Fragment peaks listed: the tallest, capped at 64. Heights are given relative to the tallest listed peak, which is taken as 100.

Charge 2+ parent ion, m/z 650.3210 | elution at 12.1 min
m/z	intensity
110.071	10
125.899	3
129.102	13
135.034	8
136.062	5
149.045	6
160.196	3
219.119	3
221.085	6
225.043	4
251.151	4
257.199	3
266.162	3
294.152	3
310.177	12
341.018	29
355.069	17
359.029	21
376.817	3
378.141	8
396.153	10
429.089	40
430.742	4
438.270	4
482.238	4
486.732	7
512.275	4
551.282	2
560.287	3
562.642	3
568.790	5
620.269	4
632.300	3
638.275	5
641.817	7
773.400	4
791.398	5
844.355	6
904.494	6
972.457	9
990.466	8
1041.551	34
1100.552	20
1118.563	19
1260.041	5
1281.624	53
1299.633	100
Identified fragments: 310.177: y(2) | 438.270: y(3) | 904.494: y(7) | 1041.551: y(8) | 396.153: b(3) | 638.275: b(5) | 990.466: b(8) | 1118.563: b(9) | 773.400: y(6)-H2O | 512.275: y(8)-H2O^2 | 378.141: b(3)-H2O | 620.269: b(5)-H2O | 844.355: b(7)-H2O | 972.457: b(8)-H2O | 486.732: b(8)-H2O^2 | 1100.552: b(9)-H2O | 1299.633: prec | 482.238: int ESHK | 110.071: imm(H)
Matches:
* EEHLESHKKY	high, 99%
PTMs: none
Calculated mass: 1298.6255 Da
Explained intensity: 51%
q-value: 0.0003
Source protein: PALM2-AKAP2 fusion protein (PALM2AKAP2, Q9Y2D5)
Protein positions: 487-496
Measured neutral mass: 1298.627 Da
Order taken from the database: L4-E5, S6-H7

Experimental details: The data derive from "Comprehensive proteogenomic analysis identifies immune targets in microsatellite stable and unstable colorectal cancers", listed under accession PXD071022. Organism(s): Homo sapiens. Experimental condition: material: primary tumor tissue (rectum); clinical group: rectum adenocarcinoma; extract: HLA class I peptides (W6/32 immunoprecipitation). The analysis was done without digesting the sample with a protease. Instrument of acquisition: Orbitrap Ascend.